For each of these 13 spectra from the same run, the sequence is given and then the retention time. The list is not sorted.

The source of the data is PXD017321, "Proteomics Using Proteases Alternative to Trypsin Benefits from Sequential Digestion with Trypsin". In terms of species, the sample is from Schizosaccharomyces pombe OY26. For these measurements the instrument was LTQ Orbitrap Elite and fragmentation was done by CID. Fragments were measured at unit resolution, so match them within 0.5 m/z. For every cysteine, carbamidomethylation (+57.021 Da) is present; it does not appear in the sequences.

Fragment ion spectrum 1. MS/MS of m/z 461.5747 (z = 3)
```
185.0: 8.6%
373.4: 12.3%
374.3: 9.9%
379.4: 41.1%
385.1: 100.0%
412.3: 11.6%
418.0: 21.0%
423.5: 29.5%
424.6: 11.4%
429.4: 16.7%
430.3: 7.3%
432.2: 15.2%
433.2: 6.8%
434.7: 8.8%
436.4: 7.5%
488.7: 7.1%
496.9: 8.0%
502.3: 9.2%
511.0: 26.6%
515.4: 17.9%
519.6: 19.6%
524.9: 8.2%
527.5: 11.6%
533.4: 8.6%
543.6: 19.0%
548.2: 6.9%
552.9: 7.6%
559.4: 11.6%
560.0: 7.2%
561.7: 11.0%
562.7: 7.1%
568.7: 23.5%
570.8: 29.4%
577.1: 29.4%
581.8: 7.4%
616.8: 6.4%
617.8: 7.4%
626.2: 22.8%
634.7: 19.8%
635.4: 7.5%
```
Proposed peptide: DDVRMTYKIKN
Certainty: 99%
Peaks accounted for: 502.3 = y4, 527.5 = y8++, 577.1 = y9++, 385.1 = y9+++, 634.7 = y10++, 423.5 = y10+++, 561.7 = b9++, 552.9 = b9-H2O++, 616.8 = b10-H2O++
Recorded at 46.6 min

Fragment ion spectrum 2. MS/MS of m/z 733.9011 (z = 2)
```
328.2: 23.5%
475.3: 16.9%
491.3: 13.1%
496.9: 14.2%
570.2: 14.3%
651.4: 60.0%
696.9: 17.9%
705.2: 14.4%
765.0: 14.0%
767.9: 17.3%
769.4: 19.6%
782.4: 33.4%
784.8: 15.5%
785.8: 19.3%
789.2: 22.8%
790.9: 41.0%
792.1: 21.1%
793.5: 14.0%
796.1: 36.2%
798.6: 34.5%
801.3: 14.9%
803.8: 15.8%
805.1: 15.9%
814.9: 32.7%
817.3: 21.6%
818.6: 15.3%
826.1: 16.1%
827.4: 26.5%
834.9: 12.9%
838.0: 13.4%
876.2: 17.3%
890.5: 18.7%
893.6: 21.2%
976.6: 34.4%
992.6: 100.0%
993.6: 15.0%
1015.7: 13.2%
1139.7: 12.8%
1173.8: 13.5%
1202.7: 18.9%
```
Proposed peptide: DVLFPLKYPEVF
Certainty: 99%
Peaks accounted for: 491.3 = y4, 782.4 = y6, 992.6 = y8, 496.9 = y8++, 1139.7 = y9, 328.2 = b3, 475.3 = b4, 976.6 = b8, 1202.7 = b10, 651.4 = b11++, 993.6 = y8 13C
Recorded at 127.3 min

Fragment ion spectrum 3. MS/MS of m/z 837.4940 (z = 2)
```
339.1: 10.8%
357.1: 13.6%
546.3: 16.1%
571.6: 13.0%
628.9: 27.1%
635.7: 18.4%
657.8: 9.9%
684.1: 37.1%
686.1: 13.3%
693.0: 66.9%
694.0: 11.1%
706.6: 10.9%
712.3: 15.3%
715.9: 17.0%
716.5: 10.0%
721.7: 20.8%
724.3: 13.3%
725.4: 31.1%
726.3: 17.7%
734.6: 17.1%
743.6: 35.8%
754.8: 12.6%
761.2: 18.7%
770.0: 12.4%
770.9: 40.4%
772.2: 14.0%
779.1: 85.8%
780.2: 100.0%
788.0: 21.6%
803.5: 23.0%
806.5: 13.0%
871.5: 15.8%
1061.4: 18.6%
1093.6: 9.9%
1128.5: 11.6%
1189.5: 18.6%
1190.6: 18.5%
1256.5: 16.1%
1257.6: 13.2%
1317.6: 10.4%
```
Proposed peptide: DKLKKEEKEKKTAV
Certainty: 99%
Peaks accounted for: 546.3 = y5, 803.5 = y7, 1061.4 = y9, 1189.5 = y10, 1317.6 = y11, 715.9 = y12++, 780.2 = y13++, 357.1 = b3, 871.5 = b7, 1128.5 = b9, 1256.5 = b10, 628.9 = b10++, 693.0 = b11++, 743.6 = b12++, 779.1 = b13++, 770.9 = y13-H2O++, 339.1 = b3-H2O, 724.3 = b6-H2O, 725.4 = b6-NH3, 726.3 = b6-NH3 13C, 1257.6 = b10 13C
Recorded at 26.8 min

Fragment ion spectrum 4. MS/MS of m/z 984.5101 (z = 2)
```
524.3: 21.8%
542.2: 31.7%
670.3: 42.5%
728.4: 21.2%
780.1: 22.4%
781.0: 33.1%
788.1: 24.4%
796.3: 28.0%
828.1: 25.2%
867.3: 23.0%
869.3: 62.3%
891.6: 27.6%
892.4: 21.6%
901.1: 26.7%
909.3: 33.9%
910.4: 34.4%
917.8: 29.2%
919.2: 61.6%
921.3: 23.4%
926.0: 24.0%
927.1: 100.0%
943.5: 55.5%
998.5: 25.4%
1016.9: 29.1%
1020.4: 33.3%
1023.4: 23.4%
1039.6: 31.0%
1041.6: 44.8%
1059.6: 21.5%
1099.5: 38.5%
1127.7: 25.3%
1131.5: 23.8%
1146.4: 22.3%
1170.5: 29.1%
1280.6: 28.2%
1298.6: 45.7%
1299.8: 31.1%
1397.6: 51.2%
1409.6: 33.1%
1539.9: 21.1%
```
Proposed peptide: DGQKLQGAATAKEVYEFL
Certainty: 99%
Peaks accounted for: 998.5 = y8, 1099.5 = y9, 1170.5 = y10, 1298.6 = y12, 1539.9 = y14, 927.1 = y17++, 542.2 = b5, 869.3 = b9, 1397.6 = b14, 781.0 = b15++, 524.3 = b5-H2O, 1023.4 = b11-H2O, 670.3 = y5 or b6, 1280.6 = b13-H2O or y12-H2O, 1299.8 = y12 13C
Recorded at 92.3 min

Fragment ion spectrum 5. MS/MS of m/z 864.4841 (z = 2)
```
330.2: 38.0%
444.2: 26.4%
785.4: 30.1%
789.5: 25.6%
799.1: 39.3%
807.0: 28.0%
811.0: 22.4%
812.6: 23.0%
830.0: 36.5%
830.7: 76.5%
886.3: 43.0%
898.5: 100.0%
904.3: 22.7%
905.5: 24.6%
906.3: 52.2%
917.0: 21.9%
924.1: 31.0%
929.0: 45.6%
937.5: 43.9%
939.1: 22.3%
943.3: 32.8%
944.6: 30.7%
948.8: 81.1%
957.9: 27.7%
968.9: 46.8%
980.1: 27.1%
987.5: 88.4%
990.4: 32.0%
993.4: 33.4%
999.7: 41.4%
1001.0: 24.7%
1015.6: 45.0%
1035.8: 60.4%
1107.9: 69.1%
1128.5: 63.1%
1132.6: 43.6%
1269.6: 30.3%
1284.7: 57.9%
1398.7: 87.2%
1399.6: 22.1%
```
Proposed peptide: DIRISSLITEGVNPTL
Certainty: 99%
Peaks accounted for: 330.2 = y3, 444.2 = y4, 943.3 = y9, 807.0 = y15++, 785.4 = b7, 898.5 = b8, 999.7 = b9, 1128.5 = b10, 1284.7 = b12, 1398.7 = b13, 799.1 = b15++, 1399.6 = b13 13C
Recorded at 118.7 min

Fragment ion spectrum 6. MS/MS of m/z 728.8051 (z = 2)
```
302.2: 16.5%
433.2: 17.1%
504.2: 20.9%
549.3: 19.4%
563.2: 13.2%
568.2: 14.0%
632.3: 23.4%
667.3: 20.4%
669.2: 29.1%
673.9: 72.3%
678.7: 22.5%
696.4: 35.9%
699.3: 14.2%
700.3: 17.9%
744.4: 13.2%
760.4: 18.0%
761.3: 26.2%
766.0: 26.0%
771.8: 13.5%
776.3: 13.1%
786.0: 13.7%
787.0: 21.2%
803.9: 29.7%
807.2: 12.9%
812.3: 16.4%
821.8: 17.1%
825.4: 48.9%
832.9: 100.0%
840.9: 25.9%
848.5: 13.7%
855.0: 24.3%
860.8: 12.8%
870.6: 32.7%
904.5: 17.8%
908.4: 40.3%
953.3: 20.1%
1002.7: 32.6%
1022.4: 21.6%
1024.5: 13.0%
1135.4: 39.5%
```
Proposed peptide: DWMAQEFNLSES
Certainty: 99%
Peaks accounted for: 549.3 = y5, 696.4 = y6, 825.4 = y7, 953.3 = y8, 1024.5 = y9, 302.2 = b2, 433.2 = b3, 504.2 = b4, 632.3 = b5, 761.3 = b6, 908.4 = b7, 1022.4 = b8, 1135.4 = b9, 744.4 = b6-NH3
Recorded at 125.4 min

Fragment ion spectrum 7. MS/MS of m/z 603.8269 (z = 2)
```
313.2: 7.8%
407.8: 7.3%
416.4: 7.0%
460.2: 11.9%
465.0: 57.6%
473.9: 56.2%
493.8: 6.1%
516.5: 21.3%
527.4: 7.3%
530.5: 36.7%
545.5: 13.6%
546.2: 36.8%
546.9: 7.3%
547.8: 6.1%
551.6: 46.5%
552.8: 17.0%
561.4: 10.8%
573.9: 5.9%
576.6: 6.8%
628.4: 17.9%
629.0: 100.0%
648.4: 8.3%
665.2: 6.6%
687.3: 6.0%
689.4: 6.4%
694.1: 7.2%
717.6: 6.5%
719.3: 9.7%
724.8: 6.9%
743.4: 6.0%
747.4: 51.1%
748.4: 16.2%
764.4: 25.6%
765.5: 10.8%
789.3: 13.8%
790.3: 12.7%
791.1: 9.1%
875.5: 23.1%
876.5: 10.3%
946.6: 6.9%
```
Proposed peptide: DRAAFSVKALE
Certainty: 99%
Peaks accounted for: 460.2 = y4, 546.2 = y10++, 561.4 = b5, 648.4 = b6, 747.4 = b7, 875.5 = b8, 946.6 = b9, 473.9 = b9++, 530.5 = b10++, 628.4 = y6-H2O, 748.4 = b7 13C, 876.5 = b8 13C
Recorded at 66.4 min

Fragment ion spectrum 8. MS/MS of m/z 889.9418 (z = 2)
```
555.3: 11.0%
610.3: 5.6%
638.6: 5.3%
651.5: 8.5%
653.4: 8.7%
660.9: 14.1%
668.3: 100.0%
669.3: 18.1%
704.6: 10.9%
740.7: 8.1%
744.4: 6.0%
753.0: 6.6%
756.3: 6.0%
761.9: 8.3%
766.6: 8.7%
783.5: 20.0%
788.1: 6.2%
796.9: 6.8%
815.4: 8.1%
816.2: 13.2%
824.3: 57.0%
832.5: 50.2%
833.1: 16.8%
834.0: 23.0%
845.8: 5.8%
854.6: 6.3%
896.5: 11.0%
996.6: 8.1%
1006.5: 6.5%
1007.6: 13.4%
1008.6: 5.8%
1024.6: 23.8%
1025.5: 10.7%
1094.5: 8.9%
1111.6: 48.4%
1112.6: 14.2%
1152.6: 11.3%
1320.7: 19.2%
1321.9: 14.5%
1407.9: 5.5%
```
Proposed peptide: DAANSPAKQIDGGREHI
Certainty: 99%
Peaks accounted for: 668.3 = y6, 783.5 = y7, 896.5 = y8, 1024.6 = y9, 1152.6 = y10, 1320.7 = y12, 660.9 = y12++, 1407.9 = y13, 704.6 = y13++, 761.9 = y14++, 796.9 = y15++, 832.5 = y16++, 996.6 = b10, 1111.6 = b11, 824.3 = b16++, 1006.5 = y9-H2O, 788.1 = y15-H2O++, 610.3 = b7-NH3, 1094.5 = b11-NH3, 669.3 = y6 13C, 1025.5 = y9 13C, 1112.6 = b11 13C, 1321.9 = y12 13C
Recorded at 48.1 min

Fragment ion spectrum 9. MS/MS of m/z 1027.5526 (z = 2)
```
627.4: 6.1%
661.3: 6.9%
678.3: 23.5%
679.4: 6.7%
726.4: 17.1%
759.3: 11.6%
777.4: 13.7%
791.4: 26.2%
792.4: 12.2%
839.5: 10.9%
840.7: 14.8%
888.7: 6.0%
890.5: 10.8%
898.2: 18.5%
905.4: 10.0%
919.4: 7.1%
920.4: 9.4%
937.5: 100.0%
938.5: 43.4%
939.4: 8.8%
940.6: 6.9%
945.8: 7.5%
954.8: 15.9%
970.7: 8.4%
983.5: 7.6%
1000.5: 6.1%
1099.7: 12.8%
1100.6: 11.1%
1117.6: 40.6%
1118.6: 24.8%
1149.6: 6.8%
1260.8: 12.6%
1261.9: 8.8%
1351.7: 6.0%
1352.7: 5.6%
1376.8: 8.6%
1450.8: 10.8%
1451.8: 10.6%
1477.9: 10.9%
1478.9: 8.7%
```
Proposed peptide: DYLGKTVQIVPHVTNEIQ
Certainty: 99%
Peaks accounted for: 937.5 = y8, 1149.6 = y10, 1376.8 = y12, 1477.9 = y13, 888.7 = y16++, 678.3 = b6, 777.4 = b7, 905.4 = b8, 1117.6 = b10, 1351.7 = b12, 1450.8 = b13, 898.2 = b16++, 919.4 = y8-H2O, 920.4 = y8-NH3, 661.3 = b6-NH3, 759.3 = b7-H2O, 1000.5 = b9-H2O, 1099.7 = b10-H2O, 679.4 = b6 13C, 938.5 = y8 13C, 1118.6 = b10 13C, 1352.7 = b12 13C, 1451.8 = b13 13C, 1478.9 = y13 13C
Recorded at 89.0 min

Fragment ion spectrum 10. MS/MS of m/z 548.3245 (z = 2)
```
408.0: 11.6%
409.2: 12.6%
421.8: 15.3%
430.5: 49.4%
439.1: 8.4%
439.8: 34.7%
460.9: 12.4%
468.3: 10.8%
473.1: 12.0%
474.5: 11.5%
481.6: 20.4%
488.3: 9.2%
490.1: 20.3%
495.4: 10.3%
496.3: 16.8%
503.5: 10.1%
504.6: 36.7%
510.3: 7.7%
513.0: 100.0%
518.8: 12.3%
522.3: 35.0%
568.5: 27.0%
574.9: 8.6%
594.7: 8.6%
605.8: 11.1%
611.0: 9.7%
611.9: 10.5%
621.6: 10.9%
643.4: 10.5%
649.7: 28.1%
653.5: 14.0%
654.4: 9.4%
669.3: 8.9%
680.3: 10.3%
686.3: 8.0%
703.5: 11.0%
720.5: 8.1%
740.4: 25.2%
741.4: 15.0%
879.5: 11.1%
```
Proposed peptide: AKRSIFRFA
Certainty: 99%
Peaks accounted for: 653.5 = y5, 740.4 = y6, 513.0 = y8++, 703.5 = b6, 430.5 = b7++, 686.3 = b6-NH3, 741.4 = y6 13C
Recorded at 47.7 min

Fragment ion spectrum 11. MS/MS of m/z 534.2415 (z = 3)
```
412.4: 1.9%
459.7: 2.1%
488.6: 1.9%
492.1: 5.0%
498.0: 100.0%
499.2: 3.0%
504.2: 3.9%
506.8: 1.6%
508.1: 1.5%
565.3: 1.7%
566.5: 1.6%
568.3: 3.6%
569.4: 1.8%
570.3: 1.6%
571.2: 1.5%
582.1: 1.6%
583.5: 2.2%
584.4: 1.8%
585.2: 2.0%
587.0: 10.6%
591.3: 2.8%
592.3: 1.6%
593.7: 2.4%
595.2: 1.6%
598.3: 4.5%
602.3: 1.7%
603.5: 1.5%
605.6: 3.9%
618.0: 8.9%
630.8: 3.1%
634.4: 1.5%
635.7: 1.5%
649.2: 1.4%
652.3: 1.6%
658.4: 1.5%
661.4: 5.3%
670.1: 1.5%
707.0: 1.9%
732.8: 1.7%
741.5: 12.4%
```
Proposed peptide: DGIEKGFREAMSCT
Certainty: 99%
Peaks accounted for: 498.0 = y4, 618.0 = b11++, 661.4 = b12++, 741.5 = b13++, 499.2 = y4 13C
Recorded at 71.5 min

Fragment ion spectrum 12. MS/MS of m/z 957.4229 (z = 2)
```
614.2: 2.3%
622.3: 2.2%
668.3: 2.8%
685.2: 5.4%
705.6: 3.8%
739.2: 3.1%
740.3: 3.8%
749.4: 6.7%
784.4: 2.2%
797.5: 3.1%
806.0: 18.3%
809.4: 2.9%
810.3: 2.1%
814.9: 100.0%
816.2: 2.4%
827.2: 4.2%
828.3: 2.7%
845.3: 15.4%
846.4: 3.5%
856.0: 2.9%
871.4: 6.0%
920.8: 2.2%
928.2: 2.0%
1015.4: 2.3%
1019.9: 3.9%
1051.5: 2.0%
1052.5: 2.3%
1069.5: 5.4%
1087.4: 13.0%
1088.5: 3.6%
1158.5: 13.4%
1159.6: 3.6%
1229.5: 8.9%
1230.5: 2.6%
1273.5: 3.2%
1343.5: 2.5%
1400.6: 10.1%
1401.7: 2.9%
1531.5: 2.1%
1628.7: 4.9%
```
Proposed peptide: DGLPMGNAAELCAEEHSI
Certainty: 99%
Peaks accounted for: 614.2 = y5, 845.3 = y7, 1087.4 = y9, 1158.5 = y10, 1343.5 = y12, 1400.6 = y13, 1531.5 = y14, 1628.7 = y15, 814.9 = y15++, 871.4 = y16++, 806.0 = y15-H2O++, 668.3 = b7-NH3, 739.2 = b8-NH3, 809.4 = b9-H2O, 1051.5 = b11-H2O, 1052.5 = b11-NH3, 1229.5 = y11 or b12, 846.4 = y7 13C, 1088.5 = y9 13C, 1159.6 = y10 13C, 1401.7 = y13 13C
Recorded at 97.8 min

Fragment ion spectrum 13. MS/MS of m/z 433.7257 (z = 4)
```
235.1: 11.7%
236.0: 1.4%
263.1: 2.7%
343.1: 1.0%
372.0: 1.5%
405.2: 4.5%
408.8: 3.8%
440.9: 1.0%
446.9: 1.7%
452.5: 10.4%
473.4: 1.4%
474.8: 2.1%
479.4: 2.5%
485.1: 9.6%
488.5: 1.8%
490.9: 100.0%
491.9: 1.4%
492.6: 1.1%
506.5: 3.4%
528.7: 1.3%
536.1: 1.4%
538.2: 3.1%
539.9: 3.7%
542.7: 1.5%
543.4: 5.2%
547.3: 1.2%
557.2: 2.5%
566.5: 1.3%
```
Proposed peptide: DFDNQHVVLPRTKY
Certainty: 98%
Peaks accounted for: 452.5 = y11+++, 490.9 = y12+++, 539.9 = y13+++, 263.1 = b2, 479.4 = y8-H2O++, 235.1 = a2
Recorded at 63.4 min